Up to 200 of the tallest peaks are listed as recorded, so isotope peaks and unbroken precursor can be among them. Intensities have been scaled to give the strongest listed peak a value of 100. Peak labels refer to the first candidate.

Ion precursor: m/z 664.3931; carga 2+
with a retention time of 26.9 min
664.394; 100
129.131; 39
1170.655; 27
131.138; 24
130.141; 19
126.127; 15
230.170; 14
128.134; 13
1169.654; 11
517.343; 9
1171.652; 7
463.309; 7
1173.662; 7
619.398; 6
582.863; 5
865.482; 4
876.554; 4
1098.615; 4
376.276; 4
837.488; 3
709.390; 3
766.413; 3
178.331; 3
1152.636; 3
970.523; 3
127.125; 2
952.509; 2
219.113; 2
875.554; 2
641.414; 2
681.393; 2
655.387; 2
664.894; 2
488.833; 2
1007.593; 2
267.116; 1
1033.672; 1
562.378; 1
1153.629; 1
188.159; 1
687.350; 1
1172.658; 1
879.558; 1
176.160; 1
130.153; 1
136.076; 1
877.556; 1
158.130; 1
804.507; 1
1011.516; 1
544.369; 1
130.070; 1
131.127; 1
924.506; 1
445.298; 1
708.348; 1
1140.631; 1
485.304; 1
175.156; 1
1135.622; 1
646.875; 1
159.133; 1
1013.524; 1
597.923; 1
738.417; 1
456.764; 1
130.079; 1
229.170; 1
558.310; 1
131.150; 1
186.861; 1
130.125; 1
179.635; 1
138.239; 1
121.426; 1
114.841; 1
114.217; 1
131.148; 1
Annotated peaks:
mz,ion
126.13,tag reporter
127.13,tag reporter
128.13,tag reporter
129.13,tag reporter
130.14,tag reporter
131.14,tag reporter
131.15,tag reporter
131.15,tag reporter
136.08,imm(Y)
230.17,cleaved tag
267.12,a2
376.28,y1
445.30,y2-H2O
463.31,y2
488.83,y5^2
517.34,y6^2
544.37,y3-H2O
562.38,y3
582.86,y7^2
619.40,y4
655.39,p-H2O^2
664.39,p^2
664.89,p^2 isotope
681.39,a4
709.39,b4
738.42,a5
766.41,b5
837.49,a6
865.48,b6
952.51,b7
1033.67,y6
Possible identities:
- YMGK(+229.16)GVSK(+229.16) (firm, 99%)
Modified residues: a TMT 6/10/11-plex tag on K4 and a TMT 6/10/11-plex tag on K8; Formula: C54[13C]8H104N12[15N]2O15S; Precursor mass error: -1.4 ppm; Intensity explained: 75%; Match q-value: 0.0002; Source protein: Alpha-enolase (ENO1, P06733); Protein positions: 57-64

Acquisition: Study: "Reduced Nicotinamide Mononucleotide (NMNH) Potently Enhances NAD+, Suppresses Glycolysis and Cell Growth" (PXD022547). The sample was sourced from Homo sapiens. Experimental condition: material: cultured cells. Proteins were digested with trypsin. Which instrument and fragmentation? Orbitrap Fusion Lumos and HCD.